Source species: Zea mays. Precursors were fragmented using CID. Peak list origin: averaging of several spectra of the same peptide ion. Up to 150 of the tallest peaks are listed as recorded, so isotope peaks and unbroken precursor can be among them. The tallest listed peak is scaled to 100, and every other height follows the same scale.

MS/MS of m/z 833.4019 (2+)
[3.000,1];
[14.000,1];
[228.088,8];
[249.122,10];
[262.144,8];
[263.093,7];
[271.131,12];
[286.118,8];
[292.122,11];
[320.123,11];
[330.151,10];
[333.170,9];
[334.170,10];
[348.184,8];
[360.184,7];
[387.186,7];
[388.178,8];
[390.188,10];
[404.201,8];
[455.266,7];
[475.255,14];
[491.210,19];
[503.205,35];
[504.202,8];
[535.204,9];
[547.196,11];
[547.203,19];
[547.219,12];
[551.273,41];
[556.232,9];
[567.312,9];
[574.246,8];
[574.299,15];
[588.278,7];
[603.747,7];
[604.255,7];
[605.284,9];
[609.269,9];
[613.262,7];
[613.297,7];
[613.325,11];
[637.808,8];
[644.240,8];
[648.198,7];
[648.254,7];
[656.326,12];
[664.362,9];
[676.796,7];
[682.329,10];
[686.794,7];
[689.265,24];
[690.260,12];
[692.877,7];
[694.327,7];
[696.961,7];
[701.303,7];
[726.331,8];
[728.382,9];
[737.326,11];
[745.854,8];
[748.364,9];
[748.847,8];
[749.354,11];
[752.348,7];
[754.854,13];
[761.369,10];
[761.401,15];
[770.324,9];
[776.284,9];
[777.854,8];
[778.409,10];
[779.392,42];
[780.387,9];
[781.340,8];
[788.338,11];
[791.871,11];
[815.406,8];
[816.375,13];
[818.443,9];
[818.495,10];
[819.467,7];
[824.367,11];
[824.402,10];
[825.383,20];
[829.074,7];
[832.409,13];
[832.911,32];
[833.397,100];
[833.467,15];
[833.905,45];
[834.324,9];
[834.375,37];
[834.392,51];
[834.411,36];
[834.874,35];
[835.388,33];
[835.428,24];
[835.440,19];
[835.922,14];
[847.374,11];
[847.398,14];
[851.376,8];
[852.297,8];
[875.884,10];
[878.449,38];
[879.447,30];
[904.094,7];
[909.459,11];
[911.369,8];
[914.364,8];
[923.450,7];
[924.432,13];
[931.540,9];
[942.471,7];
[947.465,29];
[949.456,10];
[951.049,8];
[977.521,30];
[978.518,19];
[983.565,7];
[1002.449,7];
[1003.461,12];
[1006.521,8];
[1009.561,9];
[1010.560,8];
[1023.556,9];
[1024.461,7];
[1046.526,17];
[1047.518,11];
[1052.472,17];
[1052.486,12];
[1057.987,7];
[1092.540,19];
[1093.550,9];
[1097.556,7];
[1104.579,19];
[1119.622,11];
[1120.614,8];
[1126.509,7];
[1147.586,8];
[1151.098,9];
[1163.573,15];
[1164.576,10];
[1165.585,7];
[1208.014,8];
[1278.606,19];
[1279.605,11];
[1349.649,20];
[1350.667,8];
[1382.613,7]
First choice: SASAADADVVDLFDAAK, probability 99%
Modified residues: none
Elemental formula: C71H112N18O28
Calculated monoisotopic mass: 1664.7893 Da
Intensity explained: 36%
Residues whose order the peaks leave open: S1-A4, D14-K17
Labelled peaks: 228.088 is b3-H2O, 360.184 is a5, 387.186 is y4-NH3, 388.178 is b5, 404.201 is y4, 475.255 is int. VDLF, 491.210 is int. DLFD, 503.205 is b6, 504.202 is b6 isotope, 551.273 is y5, 556.232 is b7-H2O, 574.246 is b7, 664.362 is y6, 689.265 is b8, 690.260 is b8 isotope, 745.854 is y15-NH3^2, 761.369 is y7-H2O, 770.324 is b9-H2O, 779.392 is y7, 780.387 is y7 isotope, 788.338 is b9, 824.402 is parent-H2O^2, 833.397 is parent^2, 833.905 is parent^2 isotope, 878.449 is y8, 879.447 is y8 isotope, 977.521 is y9, 978.518 is y9 isotope, 1002.449 is b11, 1092.540 is y10, 1093.550 is y10 isotope, 1163.573 is y11, 1164.576 is y11 isotope, 1165.585 is y11 2nd isotope, 1278.606 is y12, 1279.605 is y12 isotope, 1349.649 is y13, 1350.667 is y13 isotope